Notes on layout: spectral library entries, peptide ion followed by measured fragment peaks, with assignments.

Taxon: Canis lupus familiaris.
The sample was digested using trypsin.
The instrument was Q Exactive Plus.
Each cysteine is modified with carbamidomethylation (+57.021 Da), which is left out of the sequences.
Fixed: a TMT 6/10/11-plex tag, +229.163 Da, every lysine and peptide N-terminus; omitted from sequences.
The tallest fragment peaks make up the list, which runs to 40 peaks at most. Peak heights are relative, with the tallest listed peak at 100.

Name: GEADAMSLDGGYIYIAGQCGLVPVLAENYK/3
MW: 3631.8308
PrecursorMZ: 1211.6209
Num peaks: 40
136.076 58 imm Y
138.055 20
168.065 8
169.133 15 VP-28 internal
197.128 15 VP internal
204.087 8
218.059 10 CG internal
230.170 23 tag ion
249.160 13 YI-28 internal
277.154 10 YI internal
310.212 8 LVP internal
331.143 21 CGL internal
376.276 23 y1
416.234 7 b2
437.202 6
493.744 10
539.339 15 y2
588.774 8
602.298 30 b4
617.284 18
653.382 20 y3
673.335 20 b5
698.817 10
755.359 7
782.424 15 y4
804.375 33 b6
853.461 20 y5
873.398 10 b7-18
891.407 17 b7
966.546 19 y6
1004.492 10 b8
1119.518 26 b9
1162.667 100 y8
1233.563 31 b11
1261.735 15 y9
1368.635 8 a12
1396.624 26 b12
1431.844 6 y11
1509.709 15 b13
1672.772 8 b14
Estimated probability: 99%